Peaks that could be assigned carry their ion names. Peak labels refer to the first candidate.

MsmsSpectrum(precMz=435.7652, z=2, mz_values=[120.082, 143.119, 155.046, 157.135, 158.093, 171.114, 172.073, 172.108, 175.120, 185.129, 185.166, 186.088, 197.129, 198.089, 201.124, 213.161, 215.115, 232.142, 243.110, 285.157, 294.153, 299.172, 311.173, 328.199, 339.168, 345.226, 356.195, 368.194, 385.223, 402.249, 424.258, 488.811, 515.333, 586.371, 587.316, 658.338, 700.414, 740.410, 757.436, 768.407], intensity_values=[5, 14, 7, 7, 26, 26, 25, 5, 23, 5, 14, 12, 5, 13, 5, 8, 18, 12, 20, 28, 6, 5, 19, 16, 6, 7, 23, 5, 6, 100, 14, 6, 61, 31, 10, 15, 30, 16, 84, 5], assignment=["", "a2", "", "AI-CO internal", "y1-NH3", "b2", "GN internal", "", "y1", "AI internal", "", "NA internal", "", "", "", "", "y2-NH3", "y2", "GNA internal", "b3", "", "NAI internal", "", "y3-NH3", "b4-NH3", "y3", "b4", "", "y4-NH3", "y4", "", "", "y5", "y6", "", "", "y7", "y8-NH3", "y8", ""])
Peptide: IGNAIGLGR (99%)
Modified residues: none | Matched intensity: 81% | Bond coverage: 8 of 8 | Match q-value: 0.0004 | Organism: Mytilus galloprovincialis

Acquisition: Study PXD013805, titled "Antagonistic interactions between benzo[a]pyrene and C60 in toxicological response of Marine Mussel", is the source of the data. Taxon: Mytilus galloprovincialis. Digestive gland homogenised in RIPA buffer; 100 µg protein digested by FASP with trypsin, STAGE-tip cleanup; nano RSLC separation, positive ESI on Orbitrap Velos Pro, data-dependent top-10 CID, label-free. Experimental condition: material: digestive gland. The sample was digested using trypsin. The experiment used LTQ Orbitrap Velos as its mass spectrometer.